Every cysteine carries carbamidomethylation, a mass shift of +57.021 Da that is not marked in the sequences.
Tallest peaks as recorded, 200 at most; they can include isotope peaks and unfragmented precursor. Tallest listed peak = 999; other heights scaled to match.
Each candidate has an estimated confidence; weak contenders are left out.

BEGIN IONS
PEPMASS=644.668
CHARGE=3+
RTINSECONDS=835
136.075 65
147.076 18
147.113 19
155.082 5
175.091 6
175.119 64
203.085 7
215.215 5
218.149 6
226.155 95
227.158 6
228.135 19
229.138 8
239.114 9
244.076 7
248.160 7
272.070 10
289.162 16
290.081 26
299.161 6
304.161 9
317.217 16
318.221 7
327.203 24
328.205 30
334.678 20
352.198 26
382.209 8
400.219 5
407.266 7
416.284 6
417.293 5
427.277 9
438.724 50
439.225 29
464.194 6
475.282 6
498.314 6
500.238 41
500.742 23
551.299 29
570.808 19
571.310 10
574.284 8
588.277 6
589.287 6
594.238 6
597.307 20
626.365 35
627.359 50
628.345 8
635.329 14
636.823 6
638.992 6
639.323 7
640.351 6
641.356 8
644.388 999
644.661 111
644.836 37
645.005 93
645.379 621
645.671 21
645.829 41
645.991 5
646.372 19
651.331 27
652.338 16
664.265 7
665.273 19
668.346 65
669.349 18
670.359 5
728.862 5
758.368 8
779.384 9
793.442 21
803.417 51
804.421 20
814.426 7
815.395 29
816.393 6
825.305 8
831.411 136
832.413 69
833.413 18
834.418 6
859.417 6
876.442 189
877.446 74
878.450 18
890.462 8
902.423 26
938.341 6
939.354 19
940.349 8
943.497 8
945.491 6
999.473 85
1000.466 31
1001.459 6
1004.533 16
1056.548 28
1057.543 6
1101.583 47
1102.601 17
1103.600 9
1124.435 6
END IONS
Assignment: RSPAANAYPKPGAPQHNR
Assignment confidence: high
Mods: none; Monoisotopic mass: 1930.9874 Da; Cleavages seen: 9 of 17; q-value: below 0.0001; Taxon: Nasonia vitripennis; Stretches of unproven order: R1-N6, G12-A13, P14-H16
Fragment assignments: 136.075 immonium Y, 155.082 internal PG, 175.119 y1, 226.155 internal PK, 227.158 internal PK 13C, 289.162 y2, 299.161 b6++, 334.678 b7++, 438.724 y8++, 439.225 y8++ 13C, 551.299 y10++, 588.277 internal PAANAY, 597.307 b6, 638.992 precursor-NH3+++, 639.323 precursor-NH3+++ 13C, 640.351 a7, 651.331 y5, 652.338 y5 13C, 668.346 b7, 669.349 b7 13C, 779.384 y7, 803.417 a8, 804.421 a8 13C, 831.411 b8, 832.413 b8 13C, 833.413 b8 13C2, 834.418 b8 13C3, 859.417 y8-NH3, 876.442 y8, 877.446 y8 13C, 878.450 y8 13C2, 1004.533 y9, 1056.548 b10, 1057.543 b10 13C, 1101.583 y10

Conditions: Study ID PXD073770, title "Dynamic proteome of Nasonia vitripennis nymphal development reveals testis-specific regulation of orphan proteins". In terms of species, the sample is from Nasonia vitripennis. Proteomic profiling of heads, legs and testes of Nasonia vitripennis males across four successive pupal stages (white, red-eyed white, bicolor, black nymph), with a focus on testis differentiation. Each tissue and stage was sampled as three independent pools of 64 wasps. Proteins were proteolysed with trypsin. Instrument = Q Exactive HF.